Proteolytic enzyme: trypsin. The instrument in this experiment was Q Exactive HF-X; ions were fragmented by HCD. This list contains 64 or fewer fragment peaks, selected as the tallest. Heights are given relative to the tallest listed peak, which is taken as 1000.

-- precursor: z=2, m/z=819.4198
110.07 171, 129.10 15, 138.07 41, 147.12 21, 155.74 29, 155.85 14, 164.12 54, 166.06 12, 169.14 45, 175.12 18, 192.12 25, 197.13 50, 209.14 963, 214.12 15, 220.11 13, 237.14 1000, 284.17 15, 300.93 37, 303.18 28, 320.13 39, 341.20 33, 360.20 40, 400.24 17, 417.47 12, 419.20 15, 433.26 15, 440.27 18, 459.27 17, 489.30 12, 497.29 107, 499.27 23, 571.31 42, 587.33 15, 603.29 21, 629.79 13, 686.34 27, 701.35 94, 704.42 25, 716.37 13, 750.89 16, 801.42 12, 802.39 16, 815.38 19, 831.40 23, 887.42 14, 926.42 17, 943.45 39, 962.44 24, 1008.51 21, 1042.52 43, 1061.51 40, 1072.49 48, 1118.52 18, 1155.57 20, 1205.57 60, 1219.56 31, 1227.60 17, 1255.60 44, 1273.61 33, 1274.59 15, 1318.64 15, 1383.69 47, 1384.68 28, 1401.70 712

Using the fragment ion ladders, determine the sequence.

Precursor: m/z 819.4198; charge: 2+; neutral mass: 1636.825 Da.

The y ladder begins at 19.018 (water plus a proton) and is read from the C-terminus:
y1 147.12: +128.10 = K
y2 284.17: +137.05 = H
y3 341.20: +57.03 = G
y4 440.27: +99.07 = V
y5 571.31: +131.04 = M
y6 686.34: +115.03 = D
y7 815.38: +129.04 = E
y8 943.45: +128.07 = Q
y9 1042.52: +99.07 = V
y10 1205.57: +163.05 = Y
y12 1401.70: +196.13 = a gap that may be P + V (this step gives no order)
From: last y ion; to: whole peptide (MH+); difference: 236.13 = a gap that may be H + V (this step gives no order)

From a start of one proton (1.007), the b ions read from the N-terminal end:
b2 237.14: +236.13 = a gap that may be H + V (this step gives no order)
b4 433.26: +196.12 = a gap that may be P + V (this step gives no order)

These steps get as far as [236.13 Da][196.12 Da]YVQEDMVGHK, leaving the gaps open.

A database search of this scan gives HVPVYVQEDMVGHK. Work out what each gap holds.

236.13 = HV (calculated 236.127)
196.12 = PV (calculated 196.121)
The whole peptide comes to 1636.803 Da, against 1636.825 measured.

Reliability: 99%
Fragment ions: 147.12 [y1], 284.17 [y2], 341.20 [y3], 440.27 [y4], 571.31 [y5], 686.34 [y6], 815.38 [y7], 943.45 [y8], 1042.52 [y9], 1205.57 [y10], 603.29 [y10 2+], 1401.70 [y12], 701.35 [y12 2+], 750.89 [y13 2+], 237.14 [b2], 433.26 [b4], 129.10 [y1-H2O], 926.42 [y8-NH3], 1383.69 [y12-H2O], 1384.68 [y12-NH3], 209.14 [a2], 169.14 [int. VP-CO], 197.13 [int. VP], 360.20 [int. PVY], 459.27 [int. VPVY], 587.33 [int. PVYVQ], 716.37 [int. PVYVQE], 110.07 [imm(H)]